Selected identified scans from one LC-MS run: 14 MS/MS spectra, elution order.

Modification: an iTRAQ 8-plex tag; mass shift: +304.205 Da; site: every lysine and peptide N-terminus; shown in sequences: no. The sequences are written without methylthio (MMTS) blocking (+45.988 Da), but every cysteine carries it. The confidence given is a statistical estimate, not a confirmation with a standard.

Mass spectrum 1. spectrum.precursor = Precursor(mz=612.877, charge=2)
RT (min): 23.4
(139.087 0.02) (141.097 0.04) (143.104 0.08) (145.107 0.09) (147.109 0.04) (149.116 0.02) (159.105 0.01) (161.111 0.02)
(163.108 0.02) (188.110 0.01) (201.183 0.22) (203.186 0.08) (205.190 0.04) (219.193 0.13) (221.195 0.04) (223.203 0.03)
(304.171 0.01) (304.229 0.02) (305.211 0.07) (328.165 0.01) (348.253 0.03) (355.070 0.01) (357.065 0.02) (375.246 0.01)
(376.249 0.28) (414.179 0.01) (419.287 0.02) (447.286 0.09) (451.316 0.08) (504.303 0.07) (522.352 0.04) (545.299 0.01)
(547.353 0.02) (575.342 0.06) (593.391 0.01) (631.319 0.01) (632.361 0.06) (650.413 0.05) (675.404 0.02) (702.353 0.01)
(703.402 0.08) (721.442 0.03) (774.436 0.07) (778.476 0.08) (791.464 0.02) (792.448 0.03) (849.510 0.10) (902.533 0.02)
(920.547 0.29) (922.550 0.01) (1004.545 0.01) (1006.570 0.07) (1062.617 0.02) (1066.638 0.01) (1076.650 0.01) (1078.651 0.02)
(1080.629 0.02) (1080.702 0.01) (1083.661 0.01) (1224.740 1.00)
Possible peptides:
  AAGAGAAK (confidence 0.99)
Modifications: only the fixed ones
Chemical formula: C39[13C]14H93N15[15N]2O15
Theoretical neutral mass: 1223.7447 Da
Order taken from the database: none
Annotation:
* 305.21 = intact tag
* 348.25 = a1
* 376.25 = b1
* 419.29 = a2
* 447.29 = b2
* 451.32 = y1
* 504.30 = b3
* 522.35 = y2
* 575.34 = b4
* 593.39 = y3
* 632.36 = b5
* 650.41 = y4
* 675.40 = a6
* 703.40 = b6
* 721.44 = y5
* 774.44 = b7
* 778.48 = y6
* 849.51 = y7
* 1224.74 = parent

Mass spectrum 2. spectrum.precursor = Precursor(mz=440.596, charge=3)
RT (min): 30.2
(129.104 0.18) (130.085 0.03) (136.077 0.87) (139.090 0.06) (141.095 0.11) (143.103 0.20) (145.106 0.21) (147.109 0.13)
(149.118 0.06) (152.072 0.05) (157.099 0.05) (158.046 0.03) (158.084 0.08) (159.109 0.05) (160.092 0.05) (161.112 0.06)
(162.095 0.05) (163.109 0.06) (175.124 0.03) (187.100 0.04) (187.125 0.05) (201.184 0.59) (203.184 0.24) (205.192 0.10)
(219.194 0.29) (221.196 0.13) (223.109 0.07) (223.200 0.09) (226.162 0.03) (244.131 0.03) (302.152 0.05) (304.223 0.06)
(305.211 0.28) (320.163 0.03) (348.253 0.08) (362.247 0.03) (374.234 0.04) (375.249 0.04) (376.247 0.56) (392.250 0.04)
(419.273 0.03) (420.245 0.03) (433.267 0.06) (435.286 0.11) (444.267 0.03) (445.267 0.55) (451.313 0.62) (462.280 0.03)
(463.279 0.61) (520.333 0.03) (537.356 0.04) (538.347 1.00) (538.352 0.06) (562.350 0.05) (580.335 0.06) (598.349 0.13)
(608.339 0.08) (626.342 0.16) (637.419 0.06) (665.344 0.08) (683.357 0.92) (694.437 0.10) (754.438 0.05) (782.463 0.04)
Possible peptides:
  ASYGVSK (confidence 0.99)
Modifications: only the fixed ones
Chemical formula: C45[13C]14H98N14[15N]2O17
Theoretical neutral mass: 1318.7706 Da
Order taken from the database: none
Annotation:
* 136.08 = imm(Y)
* 226.16 = y1^2
* 305.21 = intact tag
* 348.25 = a1
* 376.25 = b1
* 420.25 = y5-18^2
* 435.29 = a2
* 445.27 = b2-18
* 451.31 = y1
* 463.28 = b2
* 520.33 = y2-18
* 538.35 = y2
* 598.35 = a3
* 608.34 = b3-18
* 626.34 = b3
* 637.42 = y3
* 665.34 = b4-18
* 683.36 = b4
* 694.44 = y4

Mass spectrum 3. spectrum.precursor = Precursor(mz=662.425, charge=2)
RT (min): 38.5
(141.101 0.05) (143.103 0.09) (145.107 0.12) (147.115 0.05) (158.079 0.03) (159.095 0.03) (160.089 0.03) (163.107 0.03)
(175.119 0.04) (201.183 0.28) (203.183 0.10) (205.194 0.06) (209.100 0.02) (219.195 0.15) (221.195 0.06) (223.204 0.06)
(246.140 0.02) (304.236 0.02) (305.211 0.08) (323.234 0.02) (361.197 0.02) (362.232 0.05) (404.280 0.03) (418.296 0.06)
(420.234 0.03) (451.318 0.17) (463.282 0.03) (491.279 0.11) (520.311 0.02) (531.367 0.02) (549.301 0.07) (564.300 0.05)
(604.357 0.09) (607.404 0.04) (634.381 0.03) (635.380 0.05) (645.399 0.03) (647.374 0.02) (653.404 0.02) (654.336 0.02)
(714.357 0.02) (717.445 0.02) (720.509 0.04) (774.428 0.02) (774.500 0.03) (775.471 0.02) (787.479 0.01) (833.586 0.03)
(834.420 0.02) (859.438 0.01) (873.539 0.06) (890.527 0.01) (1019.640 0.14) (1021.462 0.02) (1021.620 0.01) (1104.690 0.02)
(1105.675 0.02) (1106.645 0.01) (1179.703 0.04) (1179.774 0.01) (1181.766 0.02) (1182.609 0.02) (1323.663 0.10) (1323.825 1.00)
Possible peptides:
  GEIIGVK (confidence 0.85)
  something else (confidence 0.15)
Modifications: only the fixed ones
Chemical formula: C46[13C]14H106N14[15N]2O16
Theoretical neutral mass: 1322.8383 Da
Order taken from the database: G5-V6
Annotation:
* 305.21 = intact tag
* 362.23 = b1
* 451.32 = y1
* 463.28 = a2
* 491.28 = b2
* 604.36 = b3
* 607.40 = y3
* 717.45 = b4
* 833.59 = y5
* 873.54 = b6

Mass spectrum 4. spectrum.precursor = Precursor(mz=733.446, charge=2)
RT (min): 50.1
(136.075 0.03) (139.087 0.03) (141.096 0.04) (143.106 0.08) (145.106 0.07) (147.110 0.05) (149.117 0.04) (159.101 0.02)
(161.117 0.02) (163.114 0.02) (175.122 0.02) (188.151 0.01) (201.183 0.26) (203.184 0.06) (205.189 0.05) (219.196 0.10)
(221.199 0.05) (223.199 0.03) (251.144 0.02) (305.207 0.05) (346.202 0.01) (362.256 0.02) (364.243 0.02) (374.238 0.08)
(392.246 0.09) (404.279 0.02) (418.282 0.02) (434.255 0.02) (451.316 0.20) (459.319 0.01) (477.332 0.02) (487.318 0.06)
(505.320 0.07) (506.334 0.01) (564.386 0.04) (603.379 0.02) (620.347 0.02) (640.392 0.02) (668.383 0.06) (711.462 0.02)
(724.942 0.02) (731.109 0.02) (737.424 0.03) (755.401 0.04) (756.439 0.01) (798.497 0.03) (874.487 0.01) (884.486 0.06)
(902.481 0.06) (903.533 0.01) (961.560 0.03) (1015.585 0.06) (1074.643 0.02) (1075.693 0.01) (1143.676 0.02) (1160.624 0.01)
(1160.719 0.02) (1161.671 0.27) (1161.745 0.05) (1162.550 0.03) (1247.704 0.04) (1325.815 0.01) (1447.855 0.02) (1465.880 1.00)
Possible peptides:
  SLYSFIK (confidence 0.99)
Modifications: only the fixed ones
Chemical formula: C56[13C]14H112N14[15N]2O17
Theoretical neutral mass: 1464.8802 Da
Order taken from the database: none
Annotation:
* 136.08 = imm(Y)
* 364.24 = a1
* 392.25 = b1
* 451.32 = y1
* 477.33 = a2
* 487.32 = b2-18
* 505.32 = b2
* 640.39 = a3
* 668.38 = b3
* 711.46 = y3
* 724.94 = parent-17^2
* 737.42 = b4-18
* 798.50 = y4
* 874.49 = a5
* 884.49 = b5-18
* 902.48 = b5
* 961.56 = y5
* 1015.59 = b6
* 1074.64 = y6
* 1465.88 = parent

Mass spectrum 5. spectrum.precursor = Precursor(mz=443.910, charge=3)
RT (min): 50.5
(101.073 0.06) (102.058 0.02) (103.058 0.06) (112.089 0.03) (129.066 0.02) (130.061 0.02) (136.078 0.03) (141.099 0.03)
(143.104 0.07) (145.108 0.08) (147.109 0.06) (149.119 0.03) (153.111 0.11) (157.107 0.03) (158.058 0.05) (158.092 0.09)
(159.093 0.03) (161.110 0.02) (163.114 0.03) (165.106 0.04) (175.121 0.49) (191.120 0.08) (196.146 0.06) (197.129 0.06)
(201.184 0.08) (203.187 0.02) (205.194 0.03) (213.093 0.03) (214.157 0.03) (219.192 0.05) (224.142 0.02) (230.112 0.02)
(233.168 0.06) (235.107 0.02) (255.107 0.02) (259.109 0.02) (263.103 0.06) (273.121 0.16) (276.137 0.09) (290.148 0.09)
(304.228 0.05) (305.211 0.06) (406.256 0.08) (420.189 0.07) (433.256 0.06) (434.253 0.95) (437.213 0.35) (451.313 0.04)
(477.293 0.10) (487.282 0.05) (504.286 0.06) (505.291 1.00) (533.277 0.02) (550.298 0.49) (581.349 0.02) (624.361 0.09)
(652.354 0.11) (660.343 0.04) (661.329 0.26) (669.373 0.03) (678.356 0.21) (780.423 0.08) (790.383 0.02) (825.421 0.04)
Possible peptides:
  EAFQLFDR (confidence 0.99)
Modifications: only the fixed ones
Chemical formula: C54[13C]7H92N15[15N]O17
Theoretical neutral mass: 1328.7032 Da
Order taken from the database: none
Annotation:
* 157.11 = y1-18
* 158.09 = y1-17
* 175.12 = y1
* 235.11 = FD-28 internal
* 263.10 = FD internal
* 273.12 = y2-17
* 290.15 = y2
* 305.21 = intact tag
* 406.26 = a1
* 420.19 = y3-17
* 434.25 = b1
* 437.21 = y3
* 477.29 = a2
* 487.28 = b2-18
* 505.29 = b2
* 533.28 = y4-17
* 550.30 = y4
* 624.36 = a3
* 652.35 = b3
* 660.34 = y5-18
* 661.33 = y5-17
* 678.36 = y5
* 780.42 = b4
* 825.42 = y6

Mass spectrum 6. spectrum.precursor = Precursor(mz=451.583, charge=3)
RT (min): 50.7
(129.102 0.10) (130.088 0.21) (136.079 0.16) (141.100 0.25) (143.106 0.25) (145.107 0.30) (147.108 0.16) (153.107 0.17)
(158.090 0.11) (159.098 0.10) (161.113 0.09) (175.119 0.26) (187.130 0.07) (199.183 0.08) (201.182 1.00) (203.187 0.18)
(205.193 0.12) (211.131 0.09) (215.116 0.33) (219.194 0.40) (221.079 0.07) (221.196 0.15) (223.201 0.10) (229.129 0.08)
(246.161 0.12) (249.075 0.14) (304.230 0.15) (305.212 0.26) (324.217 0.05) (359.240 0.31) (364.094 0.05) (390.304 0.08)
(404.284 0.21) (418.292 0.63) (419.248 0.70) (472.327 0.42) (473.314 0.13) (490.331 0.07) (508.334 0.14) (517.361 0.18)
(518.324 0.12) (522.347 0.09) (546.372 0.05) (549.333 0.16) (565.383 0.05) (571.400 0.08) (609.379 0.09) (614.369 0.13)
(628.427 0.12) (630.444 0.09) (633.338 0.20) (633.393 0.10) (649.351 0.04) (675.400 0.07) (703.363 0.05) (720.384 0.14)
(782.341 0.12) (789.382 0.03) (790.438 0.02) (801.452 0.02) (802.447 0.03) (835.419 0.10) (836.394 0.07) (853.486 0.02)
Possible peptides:
  NVDCVLLAR (confidence 0.99)
Modifications: only the fixed ones
Chemical formula: C50[13C]7H101N16[15N]O16S2
Theoretical neutral mass: 1351.7259 Da
Order taken from the database: L7-A8
Annotation:
* 158.09 = y1-17
* 175.12 = y1
* 229.13 = y2-17
* 305.21 = intact tag
* 359.24 = y3
* 419.25 = b1
* 472.33 = y4
* 490.33 = a2
* 518.32 = b2
* 571.40 = y5
* 703.36 = y6-17
* 720.38 = y6
* 782.34 = b4
* 835.42 = y7

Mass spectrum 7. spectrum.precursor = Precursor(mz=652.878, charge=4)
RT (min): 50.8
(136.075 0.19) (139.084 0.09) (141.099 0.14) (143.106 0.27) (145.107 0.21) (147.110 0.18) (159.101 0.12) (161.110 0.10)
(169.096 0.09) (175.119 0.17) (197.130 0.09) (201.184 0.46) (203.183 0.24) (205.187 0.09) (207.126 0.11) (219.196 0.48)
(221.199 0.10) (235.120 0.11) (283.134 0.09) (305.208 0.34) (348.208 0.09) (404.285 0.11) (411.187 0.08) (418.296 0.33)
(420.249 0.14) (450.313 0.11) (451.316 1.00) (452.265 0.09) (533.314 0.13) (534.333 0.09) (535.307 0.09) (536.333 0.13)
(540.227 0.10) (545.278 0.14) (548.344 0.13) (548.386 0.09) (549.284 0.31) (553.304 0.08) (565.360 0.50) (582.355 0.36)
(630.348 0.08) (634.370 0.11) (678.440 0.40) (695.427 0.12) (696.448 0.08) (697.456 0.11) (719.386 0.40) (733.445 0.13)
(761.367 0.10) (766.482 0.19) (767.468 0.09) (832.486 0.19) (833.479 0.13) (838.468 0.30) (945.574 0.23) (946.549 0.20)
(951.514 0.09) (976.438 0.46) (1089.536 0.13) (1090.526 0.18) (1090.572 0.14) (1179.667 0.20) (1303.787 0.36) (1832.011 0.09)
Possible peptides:
  LDGEIIPHIPANQEVLNK (confidence 0.99)
Modifications: only the fixed ones
Chemical formula: C103[13C]14H194N30[15N]2O34
Theoretical neutral mass: 2607.4846 Da
Order taken from the database: G3-E4, P7-H8, I9-E14
Annotation:
* 418.30 = b1
* 451.32 = y1
* 533.31 = b2
* 548.34 = y2-17
* 565.36 = y2
* 678.44 = y3
* 719.39 = b4
* 832.49 = b5
* 945.57 = b6
* 1179.67 = b8
* 1832.01 = b14

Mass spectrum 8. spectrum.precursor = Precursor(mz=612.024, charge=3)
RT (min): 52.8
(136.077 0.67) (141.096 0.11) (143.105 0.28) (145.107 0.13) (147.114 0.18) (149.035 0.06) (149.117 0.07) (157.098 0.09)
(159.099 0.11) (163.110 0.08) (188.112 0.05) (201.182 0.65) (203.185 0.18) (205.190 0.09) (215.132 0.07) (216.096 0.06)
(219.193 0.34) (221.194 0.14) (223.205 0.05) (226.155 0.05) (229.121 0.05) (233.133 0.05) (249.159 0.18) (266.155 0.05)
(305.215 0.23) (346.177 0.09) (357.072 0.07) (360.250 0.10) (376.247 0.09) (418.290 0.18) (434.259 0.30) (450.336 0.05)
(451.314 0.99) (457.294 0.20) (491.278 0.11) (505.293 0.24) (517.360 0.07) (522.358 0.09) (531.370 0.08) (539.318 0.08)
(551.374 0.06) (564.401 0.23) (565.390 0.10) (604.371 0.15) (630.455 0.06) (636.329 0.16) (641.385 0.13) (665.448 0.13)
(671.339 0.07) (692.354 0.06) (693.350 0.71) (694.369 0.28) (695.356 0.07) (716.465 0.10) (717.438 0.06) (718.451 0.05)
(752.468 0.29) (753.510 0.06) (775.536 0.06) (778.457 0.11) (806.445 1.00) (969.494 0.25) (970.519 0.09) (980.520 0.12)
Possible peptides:
  EAMGIYISTLK (confidence 0.99)
Modifications: only the fixed ones
Chemical formula: C69[13C]14H140N18[15N]2O23S
Theoretical neutral mass: 1833.0531 Da
Order taken from the database: none
Annotation:
* 136.08 = imm(Y)
* 434.26 = b1
* 451.31 = y1
* 505.29 = b2
* 564.40 = y2
* 636.33 = b3
* 665.45 = y3
* 693.35 = b4
* 752.47 = y4
* 806.45 = b5
* 969.49 = b6

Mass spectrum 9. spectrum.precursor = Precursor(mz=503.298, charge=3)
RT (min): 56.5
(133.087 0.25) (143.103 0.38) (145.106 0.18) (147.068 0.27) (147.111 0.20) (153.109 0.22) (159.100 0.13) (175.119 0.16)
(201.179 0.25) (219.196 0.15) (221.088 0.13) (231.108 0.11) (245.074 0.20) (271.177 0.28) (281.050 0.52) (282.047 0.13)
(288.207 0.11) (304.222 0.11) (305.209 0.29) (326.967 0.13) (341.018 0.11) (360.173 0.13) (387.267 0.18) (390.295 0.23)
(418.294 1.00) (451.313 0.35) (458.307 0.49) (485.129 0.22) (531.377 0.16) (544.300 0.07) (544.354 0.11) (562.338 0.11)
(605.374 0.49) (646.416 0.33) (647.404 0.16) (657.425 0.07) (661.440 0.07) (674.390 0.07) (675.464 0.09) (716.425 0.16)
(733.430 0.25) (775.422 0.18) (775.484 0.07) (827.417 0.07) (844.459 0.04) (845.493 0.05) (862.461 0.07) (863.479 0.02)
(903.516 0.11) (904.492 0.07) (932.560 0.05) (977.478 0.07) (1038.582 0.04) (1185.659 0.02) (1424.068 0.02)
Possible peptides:
  LLDEQFAVLR (confidence 0.99)
Modifications: only the fixed ones
Chemical formula: C62[13C]7H114N17[15N]O19
Theoretical neutral mass: 1506.8713 Da
Order taken from the database: none
Annotation:
* 175.12 = y1
* 271.18 = y2-17
* 288.21 = y2
* 305.21 = intact tag
* 387.27 = y3
* 390.30 = a1
* 418.29 = b1
* 458.31 = y4
* 531.38 = b2
* 605.37 = y5
* 646.42 = b3
* 733.43 = y6
* 844.46 = y7-18
* 862.46 = y7
* 903.52 = b5

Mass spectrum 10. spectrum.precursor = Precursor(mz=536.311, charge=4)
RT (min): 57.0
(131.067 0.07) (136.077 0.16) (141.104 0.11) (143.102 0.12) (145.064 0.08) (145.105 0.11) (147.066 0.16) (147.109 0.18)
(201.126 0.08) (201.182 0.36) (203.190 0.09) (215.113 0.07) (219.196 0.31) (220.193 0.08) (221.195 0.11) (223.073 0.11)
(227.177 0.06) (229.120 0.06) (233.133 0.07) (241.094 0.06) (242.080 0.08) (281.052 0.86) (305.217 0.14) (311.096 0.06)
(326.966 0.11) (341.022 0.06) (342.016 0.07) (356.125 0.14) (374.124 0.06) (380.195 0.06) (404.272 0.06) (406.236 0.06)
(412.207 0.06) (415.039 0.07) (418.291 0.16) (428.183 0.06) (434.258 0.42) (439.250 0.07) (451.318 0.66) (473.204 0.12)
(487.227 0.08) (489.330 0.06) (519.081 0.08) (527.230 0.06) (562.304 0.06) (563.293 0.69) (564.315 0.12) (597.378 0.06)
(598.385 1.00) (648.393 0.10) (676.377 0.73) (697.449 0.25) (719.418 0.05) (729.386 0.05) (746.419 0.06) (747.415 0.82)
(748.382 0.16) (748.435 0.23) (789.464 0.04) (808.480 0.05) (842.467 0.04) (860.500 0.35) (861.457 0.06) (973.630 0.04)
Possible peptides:
  EELALLDGSNVVFK (confidence 0.99)
Modifications: only the fixed ones
Chemical formula: C83[13C]14H160N22[15N]2O29
Theoretical neutral mass: 2141.2193 Da
Order taken from the database: L6-V11
Annotation:
* 434.26 = b1
* 451.32 = y1
* 563.29 = b2
* 598.39 = y2
* 648.39 = a3
* 676.38 = b3
* 697.45 = y3
* 719.42 = a4
* 747.42 = b4
* 860.50 = b5

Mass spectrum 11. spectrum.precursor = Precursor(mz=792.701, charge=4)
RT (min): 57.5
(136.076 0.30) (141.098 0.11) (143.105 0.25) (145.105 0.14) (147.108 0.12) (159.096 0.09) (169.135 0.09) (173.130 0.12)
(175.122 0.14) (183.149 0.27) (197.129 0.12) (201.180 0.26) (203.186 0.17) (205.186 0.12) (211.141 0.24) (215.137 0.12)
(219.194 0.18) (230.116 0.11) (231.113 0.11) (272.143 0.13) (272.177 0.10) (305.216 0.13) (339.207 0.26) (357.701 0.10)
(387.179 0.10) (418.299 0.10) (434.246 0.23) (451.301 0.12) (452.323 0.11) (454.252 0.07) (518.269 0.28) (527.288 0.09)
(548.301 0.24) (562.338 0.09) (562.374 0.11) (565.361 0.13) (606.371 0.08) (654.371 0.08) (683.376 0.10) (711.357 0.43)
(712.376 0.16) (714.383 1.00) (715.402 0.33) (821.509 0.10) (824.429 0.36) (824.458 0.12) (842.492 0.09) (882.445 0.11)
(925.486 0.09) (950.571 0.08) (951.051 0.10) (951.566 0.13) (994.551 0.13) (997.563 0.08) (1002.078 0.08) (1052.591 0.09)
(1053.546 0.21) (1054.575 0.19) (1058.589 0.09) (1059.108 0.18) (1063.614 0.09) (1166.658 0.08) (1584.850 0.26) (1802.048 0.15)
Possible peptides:
  ENYLTAGLTVGQVRPLVPLQPVTQNR (confidence 0.90)
Modifications: only the fixed ones
Chemical formula: C134[13C]7H235N40[15N]O41
Theoretical neutral mass: 3166.7769 Da
Order taken from the database: E1-N2, A6-G7, G11-V17, P18-Q20, P21-V22, T23-N25
Annotation:
* 136.08 = imm(Y)
* 175.12 = y1
* 230.12 = TAG internal
* 305.22 = intact tag
* 357.70 = y6^2
* 518.27 = y4
* 548.30 = b2
* 683.38 = a3
* 711.36 = b3
* 714.38 = y6
* 824.43 = y7-18
* 824.46 = b4
* 925.49 = b5
* 951.05 = y17^2
* 1052.59 = y9
* 1053.55 = b7
* 1058.59 = b17^2
* 1166.66 = b8
* 1802.05 = y16

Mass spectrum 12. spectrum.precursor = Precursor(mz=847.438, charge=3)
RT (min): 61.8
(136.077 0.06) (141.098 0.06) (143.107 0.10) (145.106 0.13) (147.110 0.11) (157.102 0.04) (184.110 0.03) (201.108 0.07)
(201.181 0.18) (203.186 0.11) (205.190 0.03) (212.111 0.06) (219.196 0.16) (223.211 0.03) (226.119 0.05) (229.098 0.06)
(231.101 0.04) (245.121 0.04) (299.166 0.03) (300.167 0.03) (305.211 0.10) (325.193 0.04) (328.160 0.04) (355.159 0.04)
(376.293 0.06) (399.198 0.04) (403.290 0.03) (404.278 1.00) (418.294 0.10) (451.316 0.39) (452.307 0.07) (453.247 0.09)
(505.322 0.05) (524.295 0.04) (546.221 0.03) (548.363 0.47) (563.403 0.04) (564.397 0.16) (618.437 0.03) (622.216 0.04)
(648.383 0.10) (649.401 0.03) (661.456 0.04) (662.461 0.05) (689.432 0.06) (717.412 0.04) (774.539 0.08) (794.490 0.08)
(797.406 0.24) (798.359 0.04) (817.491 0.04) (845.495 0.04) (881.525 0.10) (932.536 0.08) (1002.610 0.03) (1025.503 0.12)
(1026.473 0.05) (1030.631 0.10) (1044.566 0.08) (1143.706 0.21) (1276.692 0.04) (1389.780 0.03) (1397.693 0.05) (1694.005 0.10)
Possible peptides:
  VPFCPMVGSEVYSTEIK (confidence 0.90)
Modifications: only the fixed ones
Chemical formula: C100[13C]14H182N24[15N]2O32S3
Theoretical neutral mass: 2539.2986 Da
Order taken from the database: P2-C4, P5-M6, V7-Y12, T14-E15
Annotation:
* 136.08 = imm(Y)
* 305.21 = intact tag
* 376.29 = a1
* 404.28 = b1
* 451.32 = y1
* 564.40 = y2
* 622.22 = PFCPM internal
* 794.49 = y4
* 797.41 = b4
* 881.53 = y5
* 1025.50 = b6

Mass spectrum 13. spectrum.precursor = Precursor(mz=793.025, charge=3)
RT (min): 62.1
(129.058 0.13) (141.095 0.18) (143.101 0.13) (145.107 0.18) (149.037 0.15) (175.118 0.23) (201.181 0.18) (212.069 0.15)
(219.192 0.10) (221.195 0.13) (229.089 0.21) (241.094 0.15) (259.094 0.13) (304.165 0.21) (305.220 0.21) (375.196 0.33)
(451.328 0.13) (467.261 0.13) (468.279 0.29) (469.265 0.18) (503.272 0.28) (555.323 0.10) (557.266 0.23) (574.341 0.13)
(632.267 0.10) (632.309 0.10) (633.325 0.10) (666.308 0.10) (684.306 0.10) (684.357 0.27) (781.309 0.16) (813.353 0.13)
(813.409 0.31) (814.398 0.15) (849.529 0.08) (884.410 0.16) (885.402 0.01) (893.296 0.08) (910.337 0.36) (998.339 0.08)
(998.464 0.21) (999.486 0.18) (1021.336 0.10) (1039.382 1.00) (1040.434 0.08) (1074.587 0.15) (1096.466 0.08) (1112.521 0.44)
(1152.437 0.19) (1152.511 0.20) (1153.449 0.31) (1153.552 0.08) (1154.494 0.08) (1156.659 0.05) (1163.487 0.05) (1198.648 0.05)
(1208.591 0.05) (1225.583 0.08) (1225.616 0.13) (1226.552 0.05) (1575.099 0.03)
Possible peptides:
  YSEEANNLIEECEQAER (confidence 0.99)
Modifications: only the fixed ones
Chemical formula: C90[13C]7H153N26[15N]O38S2
Theoretical neutral mass: 2376.0516 Da
Order taken from the database: S2-E3, A5-N6, E13-Q14
Annotation:
* 175.12 = y1
* 259.09 = EE internal
* 304.17 = y2
* 375.20 = y3
* 468.28 = b1
* 632.31 = y5
* 684.36 = b3
* 781.31 = y6
* 813.41 = b4
* 893.30 = y7-17
* 910.34 = y7
* 998.46 = b6
* 1039.38 = y8
* 1112.52 = b7
* 1208.59 = b8-17
* 1225.62 = b8

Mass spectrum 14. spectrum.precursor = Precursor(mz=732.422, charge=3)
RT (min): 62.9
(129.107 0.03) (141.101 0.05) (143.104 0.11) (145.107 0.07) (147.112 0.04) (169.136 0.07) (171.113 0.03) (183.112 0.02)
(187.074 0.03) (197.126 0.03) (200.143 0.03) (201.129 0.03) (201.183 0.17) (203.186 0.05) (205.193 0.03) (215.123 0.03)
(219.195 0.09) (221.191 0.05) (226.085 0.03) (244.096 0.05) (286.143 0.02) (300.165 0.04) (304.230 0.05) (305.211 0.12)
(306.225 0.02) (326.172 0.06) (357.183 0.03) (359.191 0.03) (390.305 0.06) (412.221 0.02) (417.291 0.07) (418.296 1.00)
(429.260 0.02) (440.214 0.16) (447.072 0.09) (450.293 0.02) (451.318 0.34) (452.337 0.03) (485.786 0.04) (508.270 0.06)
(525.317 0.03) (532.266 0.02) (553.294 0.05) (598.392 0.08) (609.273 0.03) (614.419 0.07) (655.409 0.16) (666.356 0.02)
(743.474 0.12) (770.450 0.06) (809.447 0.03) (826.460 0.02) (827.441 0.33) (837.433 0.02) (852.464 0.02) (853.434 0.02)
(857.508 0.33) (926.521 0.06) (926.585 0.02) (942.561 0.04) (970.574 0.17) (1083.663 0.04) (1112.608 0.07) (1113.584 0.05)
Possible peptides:
  IPVENILGEVGDGFK (confidence 0.99)
Modifications: only the fixed ones
Chemical formula: C86[13C]14H163N23[15N]2O29
Theoretical neutral mass: 2194.2459 Da
Order taken from the database: P2-V3, G8-E9
Annotation:
* 171.11 = LG internal
* 305.21 = intact tag
* 326.17 = PVE internal
* 390.31 = a1
* 418.30 = b1
* 440.21 = PVEN internal
* 451.32 = y1
* 598.39 = y2
* 614.42 = b3
* 655.41 = y3
* 743.47 = b4
* 770.45 = y4
* 809.45 = y5-18
* 827.44 = y5
* 857.51 = b5
* 926.52 = y6
* 970.57 = b6
* 1083.66 = b7
* 1112.61 = y8

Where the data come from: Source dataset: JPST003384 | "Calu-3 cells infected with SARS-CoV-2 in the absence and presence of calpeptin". The analysed material came from Homo sapiens. Sample details: strain: Calu-3; material: cells. Digested with trypsin. The spectra were recorded on TripleTOF 5600.